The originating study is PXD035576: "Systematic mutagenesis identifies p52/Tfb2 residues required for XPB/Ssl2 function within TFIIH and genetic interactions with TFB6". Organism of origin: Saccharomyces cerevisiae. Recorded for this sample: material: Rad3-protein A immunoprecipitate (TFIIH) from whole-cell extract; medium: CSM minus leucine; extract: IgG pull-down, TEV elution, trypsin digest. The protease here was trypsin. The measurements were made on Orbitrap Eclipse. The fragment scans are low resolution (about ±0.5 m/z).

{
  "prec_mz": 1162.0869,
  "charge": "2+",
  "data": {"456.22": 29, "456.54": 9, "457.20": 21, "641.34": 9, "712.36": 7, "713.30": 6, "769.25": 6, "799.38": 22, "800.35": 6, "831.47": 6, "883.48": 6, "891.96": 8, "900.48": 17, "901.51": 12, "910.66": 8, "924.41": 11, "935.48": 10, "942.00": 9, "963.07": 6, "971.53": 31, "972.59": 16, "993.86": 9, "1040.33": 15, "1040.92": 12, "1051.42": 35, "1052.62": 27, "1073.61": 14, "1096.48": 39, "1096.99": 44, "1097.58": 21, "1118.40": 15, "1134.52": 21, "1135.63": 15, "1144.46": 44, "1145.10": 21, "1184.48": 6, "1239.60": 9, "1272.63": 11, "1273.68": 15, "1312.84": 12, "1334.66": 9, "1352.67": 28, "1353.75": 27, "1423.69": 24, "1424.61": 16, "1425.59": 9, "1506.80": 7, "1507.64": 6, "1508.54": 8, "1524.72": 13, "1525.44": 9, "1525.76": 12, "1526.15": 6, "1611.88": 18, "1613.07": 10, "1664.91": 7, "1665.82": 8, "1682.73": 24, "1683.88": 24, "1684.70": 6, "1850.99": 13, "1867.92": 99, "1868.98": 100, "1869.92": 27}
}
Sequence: GTLEGHNGWVTSLATSAGQPNLL (high)
Formula: C101H159N29O34
Theoretical neutral mass: 2322.1604 Da
Backbone bonds with an ion: 9 of 22
Protein: Small ribosomal subunit protein RACK1 (ASC1, P38011)
Protein positions: 11-33
Precursor neutral mass: 2322.159 Da
Order not fixed by the main ion series: G1-V10, T11-S12, G18-Q19, P20-L22
Fragment matches:
| m/z | ion |
|---|---|
| 456.22 | y4 |
| 641.34 | y6 |
| 712.36 | y7 |
| 799.38 | y8 |
| 900.48 | y9 |
| 971.53 | y10 |
| 1272.63 | y13 |
| 1051.42 | b10 |
| 1239.60 | b12 |
| 1352.67 | b13 |
| 1423.69 | b14 |
| 1524.72 | b15 |
| 1611.88 | b16 |
| 1682.73 | b17 |
| 1867.92 | b19 |
| 1096.99 | b22++ |
| 883.48 | y9-NH3 |
| 935.48 | b9-NH3 |
| 1134.52 | b11-H2O |
| 1334.66 | b13-H2O |
| 1506.80 | b15-H2O |
| 1664.91 | b17-H2O |
| 1665.82 | b17-NH3 |
| 924.41 | a9 |
| 800.35 | y8 13C |
| 901.51 | y9 13C |
| 972.59 | y10 13C |
| 1052.62 | b10 13C |
| 1135.63 | b11-H2O 13C |
| 1424.61 | b14 13C |
| 1613.07 | b16 13C |
| 1683.88 | b17 13C |
| 1868.98 | b19 13C |